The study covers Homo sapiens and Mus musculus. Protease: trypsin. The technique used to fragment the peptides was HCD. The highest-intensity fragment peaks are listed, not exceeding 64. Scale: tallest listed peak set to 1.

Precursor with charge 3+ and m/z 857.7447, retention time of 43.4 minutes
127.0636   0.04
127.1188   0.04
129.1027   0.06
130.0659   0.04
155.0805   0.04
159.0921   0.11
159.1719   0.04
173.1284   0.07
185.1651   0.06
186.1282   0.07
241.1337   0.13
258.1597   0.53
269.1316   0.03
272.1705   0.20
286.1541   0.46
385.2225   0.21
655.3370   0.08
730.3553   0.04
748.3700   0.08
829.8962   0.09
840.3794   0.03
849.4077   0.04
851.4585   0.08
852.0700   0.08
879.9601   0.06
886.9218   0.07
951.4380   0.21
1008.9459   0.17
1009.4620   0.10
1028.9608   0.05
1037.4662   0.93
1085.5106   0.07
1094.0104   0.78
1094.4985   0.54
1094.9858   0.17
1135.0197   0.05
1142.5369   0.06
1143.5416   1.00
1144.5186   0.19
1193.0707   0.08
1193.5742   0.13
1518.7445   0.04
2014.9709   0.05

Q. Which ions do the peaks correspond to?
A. y2 +PR at 272.1705, y12++ at 655.3370, y14++ +GE at 748.3700, y15++ +Y at 829.8962, y16++ +N at 886.9218, y17++ +E at 951.4380, y18++ +D at 1008.9459, y19++ +G at 1037.4662, y20++ +I at 1094.0104, y21++ +V at 1143.5416, y22++ +V at 1193.0707, b2 +WV at 286.1541, b3 +V at 385.2225, y19-NH3++ at 1028.9608, y21-NH3++ at 1135.0197, a2 at 258.1597, parent-NH3+++ at 852.0700, Imm-W at 159.0921, y22++ isotope at 1193.5742

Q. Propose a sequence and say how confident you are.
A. WVVIGDENYGEGSSREHAALEPR
Assignment confidence: confident

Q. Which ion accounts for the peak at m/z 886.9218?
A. The peak at m/z 886.9218 belongs to y16++, i.e. the last 16 residues (NYGEGSSREHAALEPR), charge 2+.

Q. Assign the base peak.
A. The identity of the m/z 1143.5416 peak is y21++: the last 21 residues (VIGDENYGEGSSREHAALEPR), charge 2+.

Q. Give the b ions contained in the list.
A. b2 and b3.